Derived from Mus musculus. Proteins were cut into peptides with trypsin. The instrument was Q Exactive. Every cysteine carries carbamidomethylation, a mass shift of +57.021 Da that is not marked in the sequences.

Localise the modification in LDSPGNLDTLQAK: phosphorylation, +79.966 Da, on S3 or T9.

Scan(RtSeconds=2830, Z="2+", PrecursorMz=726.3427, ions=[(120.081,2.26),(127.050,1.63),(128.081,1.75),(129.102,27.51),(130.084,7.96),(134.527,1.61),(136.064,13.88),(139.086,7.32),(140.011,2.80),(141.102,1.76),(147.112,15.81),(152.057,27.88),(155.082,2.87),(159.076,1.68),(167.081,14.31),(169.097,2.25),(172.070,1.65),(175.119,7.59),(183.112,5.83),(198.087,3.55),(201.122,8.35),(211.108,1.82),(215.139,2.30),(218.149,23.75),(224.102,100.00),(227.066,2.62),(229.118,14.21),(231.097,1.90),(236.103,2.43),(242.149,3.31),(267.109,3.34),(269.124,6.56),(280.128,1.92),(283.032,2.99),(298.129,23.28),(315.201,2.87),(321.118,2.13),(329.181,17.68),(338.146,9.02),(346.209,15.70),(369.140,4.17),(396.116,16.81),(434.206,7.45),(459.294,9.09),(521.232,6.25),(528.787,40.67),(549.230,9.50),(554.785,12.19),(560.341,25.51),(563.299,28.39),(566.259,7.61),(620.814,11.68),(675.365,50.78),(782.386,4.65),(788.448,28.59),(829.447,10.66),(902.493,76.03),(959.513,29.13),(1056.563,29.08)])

Modification site S3, peptide LDS[+79.9663]PGNLDTLQAK. Supporting ion data: y10^2 at 528.787, y6 at 675.365 and y8 at 902.493. Fit: S3, not T9.

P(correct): 99%
Peak labels: 129.102 [y1-18] | 130.084 [y1-17] | 147.112 [y1] | 155.082 [internal PG] | 172.070 [internal GN] | 201.122 [a2] | 211.108 [b2-18] | 215.139 [internal TL] | 218.149 [y2] | 229.118 [b2] | 242.149 [internal LQ] | 269.124 [internal PGN] | 283.032 [internal DS[+79.9663]] | 329.181 [y3-17] | 346.209 [y3] | 396.116 [b3] | 459.294 [y4] | 528.787 [y10^2] | 560.341 [y5] | 563.299 [y11-98^2] | 566.259 [b6-98] | 620.814 [y12-98^2] | 675.365 [y6] | 788.448 [y7] | 902.493 [y8] | 959.513 [y9] | 1056.563 [y10]